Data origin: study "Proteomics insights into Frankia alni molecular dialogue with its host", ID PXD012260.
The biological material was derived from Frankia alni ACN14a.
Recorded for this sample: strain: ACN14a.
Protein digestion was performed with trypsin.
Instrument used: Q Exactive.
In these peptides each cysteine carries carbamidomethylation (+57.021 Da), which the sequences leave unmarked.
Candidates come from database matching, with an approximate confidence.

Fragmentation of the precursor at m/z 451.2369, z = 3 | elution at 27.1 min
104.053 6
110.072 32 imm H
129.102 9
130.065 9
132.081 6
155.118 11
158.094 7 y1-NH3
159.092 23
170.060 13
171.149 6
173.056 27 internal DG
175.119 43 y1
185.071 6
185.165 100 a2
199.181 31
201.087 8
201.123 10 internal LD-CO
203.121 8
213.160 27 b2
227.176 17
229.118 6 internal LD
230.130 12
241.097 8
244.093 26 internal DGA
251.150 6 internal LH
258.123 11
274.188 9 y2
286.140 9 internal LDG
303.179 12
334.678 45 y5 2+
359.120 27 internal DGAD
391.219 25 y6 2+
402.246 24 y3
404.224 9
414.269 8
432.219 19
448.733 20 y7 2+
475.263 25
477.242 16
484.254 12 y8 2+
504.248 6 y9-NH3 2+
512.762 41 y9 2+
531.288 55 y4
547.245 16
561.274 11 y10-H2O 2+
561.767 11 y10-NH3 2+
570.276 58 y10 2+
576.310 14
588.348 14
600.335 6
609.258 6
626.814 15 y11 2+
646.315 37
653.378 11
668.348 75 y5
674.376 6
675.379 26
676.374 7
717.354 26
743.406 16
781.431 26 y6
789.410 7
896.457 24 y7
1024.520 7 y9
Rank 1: VLDGADLHEQVR (secure)
Mods: none; Molecular formula: C57H94N18O20; Monoisotopic mass: 1350.6892 Da; Backbone bonds with an ion: 11 of 11; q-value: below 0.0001; From protein: Protein translocase subunit SecA (secA, Q0RR55); Protein positions: 661-672; Observed mass: 1350.689 Da; Order not fixed by the main ion series: none
Apparently also in the isolation window: WAVDEGAR, 2+, precursor 452.22. Ions: 258.123 = b2, 303.179 = y3, 432.219 = y4, 547.245 = y5, 646.315 = y6, 717.354 = y7